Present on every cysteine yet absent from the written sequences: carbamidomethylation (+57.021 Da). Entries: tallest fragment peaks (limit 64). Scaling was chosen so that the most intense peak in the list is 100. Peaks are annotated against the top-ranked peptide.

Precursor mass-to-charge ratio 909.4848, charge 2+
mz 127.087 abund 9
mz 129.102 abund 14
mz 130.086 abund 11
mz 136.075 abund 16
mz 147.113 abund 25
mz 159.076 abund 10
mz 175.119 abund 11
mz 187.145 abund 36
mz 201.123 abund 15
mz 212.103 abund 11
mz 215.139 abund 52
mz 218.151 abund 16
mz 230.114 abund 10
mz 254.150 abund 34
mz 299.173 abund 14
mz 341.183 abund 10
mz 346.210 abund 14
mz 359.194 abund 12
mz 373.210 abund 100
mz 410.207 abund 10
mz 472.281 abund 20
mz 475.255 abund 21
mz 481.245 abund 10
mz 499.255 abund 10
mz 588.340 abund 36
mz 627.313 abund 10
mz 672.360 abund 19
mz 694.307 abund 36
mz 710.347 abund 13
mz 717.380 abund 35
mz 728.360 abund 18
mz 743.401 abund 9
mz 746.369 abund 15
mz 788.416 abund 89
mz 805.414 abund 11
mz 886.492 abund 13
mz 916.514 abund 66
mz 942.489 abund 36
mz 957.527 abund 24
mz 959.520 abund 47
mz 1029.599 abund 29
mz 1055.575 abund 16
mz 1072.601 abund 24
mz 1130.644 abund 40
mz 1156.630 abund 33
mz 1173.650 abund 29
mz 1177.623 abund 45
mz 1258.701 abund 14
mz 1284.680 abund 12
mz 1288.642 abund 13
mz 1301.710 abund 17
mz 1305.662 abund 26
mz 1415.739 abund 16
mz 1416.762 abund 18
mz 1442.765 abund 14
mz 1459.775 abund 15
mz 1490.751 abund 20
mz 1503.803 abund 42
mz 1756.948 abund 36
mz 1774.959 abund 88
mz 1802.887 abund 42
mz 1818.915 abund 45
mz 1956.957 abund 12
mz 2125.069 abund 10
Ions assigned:
mz,ion
147.113,y1
373.210,y3
472.281,y4
672.360,y6
886.492,y8
957.527,y9
1177.623,y11
1305.662,y12
717.380,y13++
1490.751,y14
215.139,b2
129.102,y1-H2O
130.086,y1-NH3
1288.642,y12-NH3
1415.739,y13-H2O
187.145,a2
299.173,internal LGQ
136.075,Imm-Y
1416.762,y13-H2O isotope
Likeliest peptide: TLLGQQGYATLAEVPEK [firm, 99%]
Mods: none; Calculated mass: 1816.9571 Da; Error: -1.1 ppm; Share of listed intensity explained: 32%; Cleavages seen: 11 of 16; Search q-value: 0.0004; Species: Enterobacter cloacae; Residues the ladder does not order: T1-L2, G7-Y8, T10-L11, A12-E13, P15-E16

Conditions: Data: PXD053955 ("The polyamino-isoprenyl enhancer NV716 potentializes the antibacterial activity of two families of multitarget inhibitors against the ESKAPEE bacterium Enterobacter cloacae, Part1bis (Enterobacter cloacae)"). The specimen is from Enterobacter cloacae. Cells treated overnight with probe plus NV716 were bead-lysed, clicked to desthiobiotin-PEG3-azide and enriched on streptavidin. Proteins ran briefly into a NuPAGE gel and were trypsin digested. LC-MS/MS ran on a Q Exactive Plus with HCD, label-free quantification. Sample conditions: strain: ATCC 23355; material: cell lysate; extract: streptavidin enrichment of click-labelled proteins. The digest was prepared with trypsin. For these measurements the instrument was Q Exactive Plus. Note that fragments of known charge are reported as if singly charged.